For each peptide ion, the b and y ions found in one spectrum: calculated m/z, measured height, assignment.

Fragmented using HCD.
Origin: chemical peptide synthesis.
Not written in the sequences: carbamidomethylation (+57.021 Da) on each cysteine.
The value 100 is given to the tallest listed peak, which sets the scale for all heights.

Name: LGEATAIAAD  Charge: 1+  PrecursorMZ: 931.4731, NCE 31
> 171.113 (rel. 9) "b2"
> 205.082 (rel. 8) "y2"
> 300.155 (rel. 18) "b3"
> 371.193 (rel. 36) "b4"
> 472.240 (rel. 22) "b5"
> 543.277 (rel. 100) "b6"
> 656.361 (rel. 20) "b7"
> 727.398 (rel. 16) "b8"

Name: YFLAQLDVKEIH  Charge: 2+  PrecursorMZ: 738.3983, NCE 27
> 156.077 (rel. 87) "y1"
> 269.161 (rel. 26) "y2"
> 311.139 (rel. 100) "b2"
> 424.223 (rel. 49) "b3"
> 495.260 (rel. 24) "b4"
> 526.298 (rel. 30) "y4"
> 526.790 (rel. 38) "y9 2+"
> 583.332 (rel. 84) "y10 2+"
> 740.394 (rel. 34) "y6"
> 853.478 (rel. 72) "y7"
> 981.536 (rel. 31) "y8"
> 1052.573 (rel. 64) "y9"
> 1165.658 (rel. 52) "y10"
> 1207.636 (rel. 30) "b10"
> 1320.720 (rel. 53) "b11"

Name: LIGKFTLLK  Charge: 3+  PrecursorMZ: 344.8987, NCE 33
> 147.113 (rel. 100) "y1"
> 187.144 (rel. 16) "y3 2+"
> 227.175 (rel. 12) "b2"
> 260.197 (rel. 85) "y2"
> 284.197 (rel. 1) "b3"
> 373.281 (rel. 31) "y3"
> 375.250 (rel. 8) "y6 2+"
> 403.760 (rel. 19) "y7 2+"
> 412.292 (rel. 5) "b4"
> 460.302 (rel. 3) "y8 2+"
> 474.329 (rel. 39) "y4"
> 559.360 (rel. 3) "b5"
> 621.397 (rel. 69) "y5"
> 660.408 (rel. 17) "b6"
> 749.492 (rel. 5) "y6"
> 806.513 (rel. 29) "y7"

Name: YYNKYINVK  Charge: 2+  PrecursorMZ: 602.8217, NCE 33
> 147.113 (rel. 66) "y1"
> 246.181 (rel. 29) "y2"
> 327.134 (rel. 37) "b2"
> 360.224 (rel. 48) "y3"
> 382.737 (rel. 9) "y6 2+"
> 439.758 (rel. 35) "y7 2+"
> 441.177 (rel. 14) "b3"
> 473.308 (rel. 45) "y4"
> 480.235 (rel. 3) "b7 2+"
> 521.290 (rel. 46) "y8 2+"
> 569.272 (rel. 15) "b4"
> 636.372 (rel. 85) "y5"
> 764.466 (rel. 53) "y6"
> 845.419 (rel. 14) "b6"
> 878.509 (rel. 100) "y7"
> 959.462 (rel. 13) "b7"
> 1041.573 (rel. 24) "y8"
> 1058.531 (rel. 5) "b8"

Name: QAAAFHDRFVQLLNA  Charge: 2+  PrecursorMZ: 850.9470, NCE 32
> 200.103 (rel. 19) "b2"
> 204.098 (rel. 20) "y2"
> 271.140 (rel. 19) "b3"
> 317.182 (rel. 4) "y3"
> 342.177 (rel. 7) "b4"
> 522.754 (rel. 8) "b9 2+"
> 572.288 (rel. 31) "b10 2+"
> 636.318 (rel. 100) "b11 2+"
> 692.860 (rel. 38) "b12 2+"
> 749.402 (rel. 14) "b13 2+"
> 806.423 (rel. 5) "b14 2+"
> 960.562 (rel. 8) "y8"
> 1044.501 (rel. 7) "b9"
> 1075.589 (rel. 11) "y9"
> 1143.569 (rel. 15) "b10"
> 1212.648 (rel. 20) "y10"
> 1271.628 (rel. 16) "b11"
> 1359.717 (rel. 14) "y11"
> 1384.712 (rel. 8) "b12"
> 1430.754 (rel. 8) "y12"
> 1497.796 (rel. 8) "b13"
> 1501.791 (rel. 7) "y13"

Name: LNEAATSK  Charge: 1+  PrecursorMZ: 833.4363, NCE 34
> 147.113 (rel. 21) "y1"
> 228.134 (rel. 48) "b2"
> 234.145 (rel. 34) "y2"
> 335.193 (rel. 100) "y3"
> 357.177 (rel. 56) "b3"
> 406.230 (rel. 66) "y4"
> 428.214 (rel. 44) "b4"
> 477.267 (rel. 57) "y5"
> 499.251 (rel. 24) "b5"
> 600.299 (rel. 12) "b6"
> 606.309 (rel. 28) "y6"
> 687.331 (rel. 6) "b7"
> 720.352 (rel. 15) "y7"

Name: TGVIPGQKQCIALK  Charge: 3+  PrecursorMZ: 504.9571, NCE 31
> 147.113 (rel. 6) "y1"
> 159.076 (rel. 10) "b2"
> 258.145 (rel. 26) "b3"
> 260.197 (rel. 4) "y2"
> 331.234 (rel. 4) "y3"
> 371.229 (rel. 2) "b4"
> 494.784 (rel. 1) "y8 2+"
> 523.295 (rel. 7) "y9 2+"
> 571.821 (rel. 100) "y10 2+"
> 604.349 (rel. 2) "y5"
> 628.363 (rel. 20) "y11 2+"
> 677.897 (rel. 3) "y12 2+"
> 706.408 (rel. 8) "y13 2+"
> 732.407 (rel. 4) "y6"
> 860.502 (rel. 4) "y7"
> 1045.582 (rel. 3) "y9"
> 1142.635 (rel. 8) "y10"

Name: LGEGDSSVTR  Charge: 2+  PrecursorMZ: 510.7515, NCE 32
> 171.113 (rel. 39) "b2"
> 175.119 (rel. 7) "y1"
> 276.167 (rel. 14) "y2"
> 300.155 (rel. 9) "b3"
> 357.177 (rel. 2) "b4"
> 375.235 (rel. 11) "y3"
> 454.209 (rel. 2) "y9 2+"
> 462.267 (rel. 20) "y4"
> 472.204 (rel. 3) "b5"
> 549.299 (rel. 46) "y5"
> 664.326 (rel. 18) "y6"
> 721.348 (rel. 83) "y7"
> 850.390 (rel. 36) "y8"
> 907.412 (rel. 100) "y9"

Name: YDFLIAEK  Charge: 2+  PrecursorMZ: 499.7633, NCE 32
> 147.113 (rel. 27) "y1"
> 276.155 (rel. 32) "y2"
> 279.098 (rel. 69) "b2"
> 347.193 (rel. 94) "y3"
> 426.166 (rel. 21) "b3"
> 460.277 (rel. 78) "y4"
> 539.250 (rel. 4) "b4"
> 573.361 (rel. 48) "y5"
> 720.429 (rel. 100) "y6"
> 835.456 (rel. 78) "y7"

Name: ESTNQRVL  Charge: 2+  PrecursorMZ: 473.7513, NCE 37
> 132.102 (rel. 25) "y1"
> 217.082 (rel. 11) "b2"
> 231.170 (rel. 9) "y2"
> 387.271 (rel. 46) "y3"
> 515.330 (rel. 75) "y4"
> 629.373 (rel. 100) "y5"
> 716.332 (rel. 6) "b6"
> 730.421 (rel. 65) "y6"
> 817.453 (rel. 23) "y7"

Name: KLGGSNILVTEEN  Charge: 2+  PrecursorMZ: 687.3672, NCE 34
> 133.061 (rel. 100) "y1"
> 242.186 (rel. 3) "b2"
> 262.103 (rel. 44) "y2"
> 299.208 (rel. 2) "b3"
> 335.698 (rel. 7) "b7 2+"
> 391.146 (rel. 8) "y3"
> 392.240 (rel. 13) "b8 2+"
> 441.774 (rel. 3) "b9 2+"
> 443.261 (rel. 6) "b5"
> 492.194 (rel. 17) "y4"
> 492.298 (rel. 7) "b10 2+"
> 557.304 (rel. 21) "b6"
> 591.262 (rel. 6) "y5"
> 621.340 (rel. 1) "b12 2+"
> 670.388 (rel. 86) "b7"
> 704.346 (rel. 2) "y6"
> 783.472 (rel. 83) "b8"
> 882.541 (rel. 71) "b9"
> 983.588 (rel. 19) "b10"
> 1112.631 (rel. 21) "b11"
> 1241.674 (rel. 7) "b12"

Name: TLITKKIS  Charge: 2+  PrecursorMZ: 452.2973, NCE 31
> 106.050 (rel. 9) "y1"
> 215.139 (rel. 100) "b2"
> 219.134 (rel. 7) "y2"
> 288.689 (rel. 3) "y5 2+"
> 328.223 (rel. 6) "b3"
> 343.234 (rel. 13) "b6 2+"
> 345.231 (rel. 38) "y6 2+"
> 347.229 (rel. 38) "y3"
> 399.776 (rel. 6) "b7 2+"
> 401.773 (rel. 16) "y7 2+"
> 429.271 (rel. 4) "b4"
> 475.324 (rel. 25) "y4"
> 576.372 (rel. 60) "y5"
> 685.461 (rel. 7) "b6"
> 689.456 (rel. 74) "y6"
> 798.545 (rel. 2) "b7"
> 802.540 (rel. 3) "y7"

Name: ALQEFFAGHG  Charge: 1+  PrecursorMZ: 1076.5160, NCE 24
> 213.098 (rel. 14) "y2"
> 270.120 (rel. 18) "y3"
> 313.187 (rel. 7) "b3"
> 341.157 (rel. 44) "y4"
> 442.230 (rel. 13) "b4"
> 488.225 (rel. 39) "y5"
> 589.298 (rel. 15) "b5"
> 635.294 (rel. 33) "y6"
> 736.366 (rel. 21) "b6"
> 764.336 (rel. 14) "y7"
> 807.404 (rel. 29) "b7"
> 864.425 (rel. 27) "b8"
> 892.395 (rel. 14) "y8"
> 1001.484 (rel. 100) "b9"
> 1005.479 (rel. 5) "y9"